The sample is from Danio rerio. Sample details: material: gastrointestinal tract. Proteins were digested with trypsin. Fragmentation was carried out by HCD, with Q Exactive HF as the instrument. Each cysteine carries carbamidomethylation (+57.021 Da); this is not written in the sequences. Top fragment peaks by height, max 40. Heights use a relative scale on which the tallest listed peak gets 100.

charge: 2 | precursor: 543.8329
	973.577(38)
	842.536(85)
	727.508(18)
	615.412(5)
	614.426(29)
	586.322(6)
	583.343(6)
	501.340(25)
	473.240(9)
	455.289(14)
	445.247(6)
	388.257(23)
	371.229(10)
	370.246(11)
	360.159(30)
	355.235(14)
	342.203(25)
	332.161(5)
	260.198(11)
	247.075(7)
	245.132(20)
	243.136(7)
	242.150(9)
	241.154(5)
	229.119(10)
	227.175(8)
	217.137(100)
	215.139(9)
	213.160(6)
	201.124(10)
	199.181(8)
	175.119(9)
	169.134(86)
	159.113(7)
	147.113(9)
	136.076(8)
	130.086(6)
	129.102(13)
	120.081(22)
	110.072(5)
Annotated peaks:
| m/z | ion |
|---|---|
| 147.11 | y1 +K |
| 260.20 | y2 +L |
| 388.26 | y3 +Q |
| 501.34 | y4 +I |
| 614.43 | y5 +L |
| 727.51 | y6 +I |
| 842.54 | y7 +D |
| 973.58 | y8 +M |
| 245.13 | b2 +IM |
| 360.16 | b3 +D |
| 473.24 | b4 +I |
| 586.32 | b5 +L |
| 129.10 | y1-H2O |
| 130.09 | y1-NH3 |
| 370.25 | y3-H2O |
| 371.23 | y3-NH3 |
| 217.14 | a2 |
| 332.16 | a3 |
| 445.25 | a4 |
| 199.18 | internal-IL-CO |
| 201.12 | internal-DI-CO |
| 227.18 | internal-IL |
| 229.12 | internal-DI |
| 242.15 | internal-IQ |
| 247.08 | internal-MD |
| 342.20 | internal-DIL |
| 355.24 | internal-LIQ |
| 455.29 | internal-DILI |
Top hit: IMDILIQLK, high, 99%
Modified residues: none | Formula: C50H91N11O13S | Mass error: -0.6 ppm | Share of listed intensity explained: 76% | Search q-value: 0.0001 | Source protein: Uncharacterized protein isoform X1 (LOC100330485, A0A8M9PY66) | Taxon: Danio rerio | Observed mass: 1085.651 Da